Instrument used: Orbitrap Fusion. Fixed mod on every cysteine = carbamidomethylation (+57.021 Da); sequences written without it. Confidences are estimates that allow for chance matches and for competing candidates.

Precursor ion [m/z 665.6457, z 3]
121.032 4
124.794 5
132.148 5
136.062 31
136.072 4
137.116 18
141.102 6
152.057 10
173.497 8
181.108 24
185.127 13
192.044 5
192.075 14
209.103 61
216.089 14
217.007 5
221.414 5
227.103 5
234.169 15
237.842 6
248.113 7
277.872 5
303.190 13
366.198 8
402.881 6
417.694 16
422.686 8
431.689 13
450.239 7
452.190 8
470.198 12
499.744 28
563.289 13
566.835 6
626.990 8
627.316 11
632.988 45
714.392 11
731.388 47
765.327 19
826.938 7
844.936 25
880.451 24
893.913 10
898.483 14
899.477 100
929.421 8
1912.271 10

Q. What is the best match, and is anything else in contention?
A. HASSSPES(+79.97)PK(+8.01)PAPAPGSHR(+10.01)
Estimated probability: 95%
Other candidates: n/a

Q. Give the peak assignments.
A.
899.477	y9
209.103	b2
731.388	y7
632.988	precursor-H3PO4³⁺
499.744	b10-H3PO4²⁺
844.936	y17-H3PO4²⁺
181.108	a2
880.451	y18-H3PO4²⁺
765.327	b15²⁺
234.169	internal-PK(+8.01)
431.689	b9-H3PO4²⁺
563.289	y5
185.127	y1
470.198	b5
714.392	y14-H3PO4²⁺
893.913	y17²⁺
452.190	b5-H2O
366.198	y7²⁺
929.421	y18²⁺
450.239	y9²⁺
566.835	y11²⁺
227.103	internal-PE

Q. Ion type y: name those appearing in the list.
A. y1, y5, y7, y9, y11, y17 and y18.

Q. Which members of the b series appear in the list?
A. b2, b5 and b15.

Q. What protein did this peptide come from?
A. Serine/arginine repetitive matrix protein 2 (SRRM2, Q9UQ35), residues 433 to 451.

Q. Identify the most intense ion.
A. Peak at m/z 899.477, assigned y9: the last 9 residues (PAPAPGSHR), charge 1+.